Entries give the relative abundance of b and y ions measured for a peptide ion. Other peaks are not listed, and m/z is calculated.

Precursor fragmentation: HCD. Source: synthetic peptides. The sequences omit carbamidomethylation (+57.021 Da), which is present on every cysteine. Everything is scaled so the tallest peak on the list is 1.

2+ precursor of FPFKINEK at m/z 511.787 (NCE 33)
    147.11:0.160 = y1
    245.13:0.170 = b2
    276.16:0.070 = y2
    389.73:0.070 = y6++
    390.20:0.150 = y3
    392.20:0.020 = b3
    438.25:1.000 = y7++
    503.28:0.270 = y4
    520.29:0.030 = b4
    631.38:0.310 = y5
    633.38:0.020 = b5
    747.42:0.040 = b6
    778.45:0.430 = y6
    875.50:0.190 = y7

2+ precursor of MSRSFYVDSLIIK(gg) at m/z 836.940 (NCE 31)
    261.16:1.000 = y1
    374.24:0.920 = y2
    375.18:0.010 = b3
    487.32:0.130 = y3
    493.72:0.020 = b8++
    537.24:0.070 = b9++
    593.78:0.040 = b10++
    600.41:0.020 = y4
    609.28:0.020 = b5
    650.32:0.020 = b11++
    687.44:0.010 = y5
    772.34:0.060 = b6
    802.47:0.010 = y6
    871.41:0.080 = b7
    986.44:0.220 = b8
    1073.47:0.170 = b9
    1186.56:0.400 = b10
    1298.70:0.010 = y10
    1299.64:0.430 = b11
    1412.72:0.220 = b12

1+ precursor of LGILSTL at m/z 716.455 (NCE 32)
    132.10:0.030 = y1
    171.11:0.070 = b2
    233.15:0.180 = y2
    284.20:1.000 = b3
    320.18:0.070 = y3
    433.27:0.030 = y4
    484.31:0.050 = b5
    585.36:0.040 = b6

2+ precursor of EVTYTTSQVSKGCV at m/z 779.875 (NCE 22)
    229.12:0.460 = b2
    278.12:0.390 = y2
    330.17:0.440 = b3
    335.14:0.560 = y3
    463.23:0.420 = y4
    493.23:0.150 = b4
    533.76:0.070 = y10++
    550.27:1.000 = y5
    594.28:0.240 = b5
    615.30:0.190 = y11++
    641.32:0.140 = b12++
    649.33:0.600 = y6
    665.82:0.470 = y12++
    695.32:0.090 = b6
    721.34:0.390 = b13++
    777.39:0.210 = y7
    864.42:0.650 = y8
    910.42:0.110 = b8
    965.47:0.720 = y9
    1009.48:0.330 = b9
    1066.52:0.830 = y10
    1096.52:0.090 = b10
    1224.61:0.190 = b11
    1229.58:0.320 = y11
    1281.63:0.220 = b12
    1330.63:0.270 = y12

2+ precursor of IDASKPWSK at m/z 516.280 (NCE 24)
    147.11:0.140 = y1
    229.12:0.510 = b2
    234.14:0.080 = y2
    300.16:0.140 = b3
    366.71:0.020 = y6++
    387.19:0.080 = b4
    402.22:0.920 = y7++
    420.22:0.020 = y3
    459.74:1.000 = y8++
    515.28:0.080 = b5
    517.28:0.430 = y4
    645.37:0.120 = y5
    732.40:0.300 = y6
    803.44:0.710 = y7
    885.45:0.110 = b8
    918.47:0.510 = y8